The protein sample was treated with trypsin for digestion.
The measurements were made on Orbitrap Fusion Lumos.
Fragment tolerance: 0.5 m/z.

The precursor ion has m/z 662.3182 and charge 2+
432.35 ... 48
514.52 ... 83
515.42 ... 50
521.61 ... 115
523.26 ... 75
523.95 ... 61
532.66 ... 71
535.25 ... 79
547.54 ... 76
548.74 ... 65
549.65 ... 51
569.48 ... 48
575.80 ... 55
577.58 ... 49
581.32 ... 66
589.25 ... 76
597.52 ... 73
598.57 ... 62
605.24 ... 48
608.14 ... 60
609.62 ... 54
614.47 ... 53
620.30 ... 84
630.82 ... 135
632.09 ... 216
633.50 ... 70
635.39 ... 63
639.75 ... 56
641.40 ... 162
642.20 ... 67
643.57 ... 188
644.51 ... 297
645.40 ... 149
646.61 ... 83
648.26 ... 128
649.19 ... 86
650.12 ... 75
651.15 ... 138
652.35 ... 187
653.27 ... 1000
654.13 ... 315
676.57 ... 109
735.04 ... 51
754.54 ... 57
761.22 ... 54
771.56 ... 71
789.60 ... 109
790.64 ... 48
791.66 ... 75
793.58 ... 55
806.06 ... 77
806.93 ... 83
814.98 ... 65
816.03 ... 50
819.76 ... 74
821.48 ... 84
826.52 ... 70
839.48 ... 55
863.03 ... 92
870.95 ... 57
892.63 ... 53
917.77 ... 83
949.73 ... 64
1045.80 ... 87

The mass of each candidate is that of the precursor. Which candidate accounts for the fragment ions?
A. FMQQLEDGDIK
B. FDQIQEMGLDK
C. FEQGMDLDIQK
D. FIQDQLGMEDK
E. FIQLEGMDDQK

Select A (FMQQLEDGDIK). Series b and y, matched ions: 12 for A, 6 for B, 3 for C, 3 for D and 3 for E.

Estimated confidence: 0.99
Matched peaks: y(4) 432.35, y(5) 547.54, y(6) 676.57, y(7) 789.60, y(8) 917.77, y(9) 1045.80, b(7) 892.63, b(8) 949.73, y(7)-18 771.56, p-18(2+) 653.27, y(7) isotope 790.64